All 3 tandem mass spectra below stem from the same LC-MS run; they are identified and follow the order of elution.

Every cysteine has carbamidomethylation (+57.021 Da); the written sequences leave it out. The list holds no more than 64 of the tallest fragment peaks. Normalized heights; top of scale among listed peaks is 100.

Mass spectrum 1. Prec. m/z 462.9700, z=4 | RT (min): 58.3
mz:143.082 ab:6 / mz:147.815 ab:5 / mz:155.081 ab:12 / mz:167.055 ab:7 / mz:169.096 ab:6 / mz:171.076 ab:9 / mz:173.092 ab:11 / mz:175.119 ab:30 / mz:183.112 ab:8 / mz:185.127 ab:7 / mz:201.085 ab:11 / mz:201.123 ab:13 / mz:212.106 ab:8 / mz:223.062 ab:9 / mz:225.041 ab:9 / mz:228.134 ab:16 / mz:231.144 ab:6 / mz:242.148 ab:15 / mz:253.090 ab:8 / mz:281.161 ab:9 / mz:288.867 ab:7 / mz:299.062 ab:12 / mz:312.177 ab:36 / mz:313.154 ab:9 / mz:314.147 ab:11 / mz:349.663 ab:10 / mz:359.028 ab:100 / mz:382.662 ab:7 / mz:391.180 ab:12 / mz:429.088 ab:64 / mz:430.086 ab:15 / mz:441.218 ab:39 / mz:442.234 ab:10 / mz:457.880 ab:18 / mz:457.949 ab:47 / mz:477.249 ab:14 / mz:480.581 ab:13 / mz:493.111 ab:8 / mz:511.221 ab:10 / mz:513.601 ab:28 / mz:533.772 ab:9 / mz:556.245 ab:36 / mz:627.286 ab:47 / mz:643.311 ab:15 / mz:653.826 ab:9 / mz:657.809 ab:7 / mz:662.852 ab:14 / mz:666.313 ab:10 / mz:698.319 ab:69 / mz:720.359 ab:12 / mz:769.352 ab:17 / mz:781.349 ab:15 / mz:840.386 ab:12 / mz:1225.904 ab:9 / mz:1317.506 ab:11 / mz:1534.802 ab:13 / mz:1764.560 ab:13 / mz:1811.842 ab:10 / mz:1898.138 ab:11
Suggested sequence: VQADIHDTQAAAADEHR picked at isotope +1
Certainty: very likely
Modifications: none; Share of listed intensity explained: 34%; Species: Homo sapiens; Residues whose order the peaks leave open: V1-Q2, A3-Q9
Ions assigned: 175.119 = y1, 312.177 = y2, 441.218 = y3, 556.245 = y4, 627.286 = y5, 314.147 = y5^2+, 698.319 = y6, 349.663 = y6^2+, 769.352 = y7, 840.386 = y8, 228.134 = b2, 212.106 = y3-18^2+, 281.161 = b3-18

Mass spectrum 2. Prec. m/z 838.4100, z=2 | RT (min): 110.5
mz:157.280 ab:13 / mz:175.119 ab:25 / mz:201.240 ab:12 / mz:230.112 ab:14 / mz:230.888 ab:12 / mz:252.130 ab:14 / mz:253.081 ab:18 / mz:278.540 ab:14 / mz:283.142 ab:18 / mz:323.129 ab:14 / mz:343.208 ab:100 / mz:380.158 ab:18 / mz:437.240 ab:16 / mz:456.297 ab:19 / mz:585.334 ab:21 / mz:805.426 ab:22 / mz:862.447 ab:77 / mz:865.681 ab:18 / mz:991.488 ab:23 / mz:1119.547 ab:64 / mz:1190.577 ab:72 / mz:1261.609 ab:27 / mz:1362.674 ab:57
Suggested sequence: GQGATAAQQ(+0.98)GGYEIPAR
Certainty: very likely
Modifications: deamidation on Q9; Precursor error: +5.5 ppm; Share of listed intensity explained: 76%; Species: Homo sapiens; Residues whose order the peaks leave open: G1-A4, G11-Y12, P15-A16
Ions assigned: 175.119 = y1, 343.208 = y3, 456.297 = y4, 585.334 = y5, 805.426 = y7, 862.447 = y8, 991.488 = y9, 1119.547 = y10, 1190.577 = y11, 1261.609 = y12, 1362.674 = y13, 230.112 = int. GAT

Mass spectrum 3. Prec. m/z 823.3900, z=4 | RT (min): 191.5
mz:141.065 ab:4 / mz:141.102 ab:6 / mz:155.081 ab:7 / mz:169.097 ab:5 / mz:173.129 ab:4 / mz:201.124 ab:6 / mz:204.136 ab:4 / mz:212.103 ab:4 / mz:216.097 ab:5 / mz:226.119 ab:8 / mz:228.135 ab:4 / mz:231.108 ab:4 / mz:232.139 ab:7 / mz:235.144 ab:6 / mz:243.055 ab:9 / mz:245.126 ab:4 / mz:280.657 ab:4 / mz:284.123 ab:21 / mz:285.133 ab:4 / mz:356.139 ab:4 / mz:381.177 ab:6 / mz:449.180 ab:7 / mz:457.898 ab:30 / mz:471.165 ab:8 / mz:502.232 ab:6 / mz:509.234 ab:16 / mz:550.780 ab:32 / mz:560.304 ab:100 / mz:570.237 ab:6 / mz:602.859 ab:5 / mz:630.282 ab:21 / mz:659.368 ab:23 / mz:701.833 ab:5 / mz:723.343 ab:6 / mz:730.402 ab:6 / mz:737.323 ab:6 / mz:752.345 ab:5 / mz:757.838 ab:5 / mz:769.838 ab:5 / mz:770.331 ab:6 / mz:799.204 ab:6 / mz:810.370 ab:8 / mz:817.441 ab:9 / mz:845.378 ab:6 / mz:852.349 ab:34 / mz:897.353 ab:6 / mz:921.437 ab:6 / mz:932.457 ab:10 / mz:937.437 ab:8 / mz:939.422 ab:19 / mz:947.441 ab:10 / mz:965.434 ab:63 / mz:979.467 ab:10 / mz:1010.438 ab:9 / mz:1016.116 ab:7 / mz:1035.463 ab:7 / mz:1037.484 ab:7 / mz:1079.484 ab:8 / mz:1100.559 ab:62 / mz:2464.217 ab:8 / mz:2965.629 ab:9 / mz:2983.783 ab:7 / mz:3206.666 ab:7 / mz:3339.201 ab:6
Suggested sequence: FHTSTYDLPGPEGAGPFEASQPADSAVPATSGK picked at isotope +1
Certainty: very likely
Modifications: none; Share of listed intensity explained: 61%; Species: Homo sapiens; Residues whose order the peaks leave open: F1-H2, T3-Y6, P9-P11, E12-Q21, P22-A23, P28-S31, G32-K33
Ions assigned: 204.136 = y2, 560.304 = y6, 280.657 = y6^2+, 659.368 = y7, 730.402 = y8, 817.441 = y9, 932.457 = y10, 1100.559 = y12, 550.780 = y12^2+, 1037.484 = y22^2+, 285.133 = b2, 737.323 = b6, 852.349 = b7, 965.434 = b8, 947.441 = b8-18, 937.437 = a8, 141.102 = int. PA-28, 155.081 = int. PG, 169.097 = int. PA, 216.097 = int. SQ, 226.119 = int. QP, 245.126 = int. PF, 284.123 = int. GPE, 381.177 = int. PGPE, 509.234 = int. PGPEGA

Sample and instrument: The sample analysed here came from Homo sapiens. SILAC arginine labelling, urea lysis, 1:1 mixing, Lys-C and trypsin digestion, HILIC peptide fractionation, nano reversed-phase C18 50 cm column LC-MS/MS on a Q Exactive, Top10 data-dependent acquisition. Sample details: strain: U2OS; material: whole cell lysate; method: SILAC (light vs heavy arginine), Q Exactive Top10 DDA. For digestion, trypsin was used. Method used for fragmentation: HCD.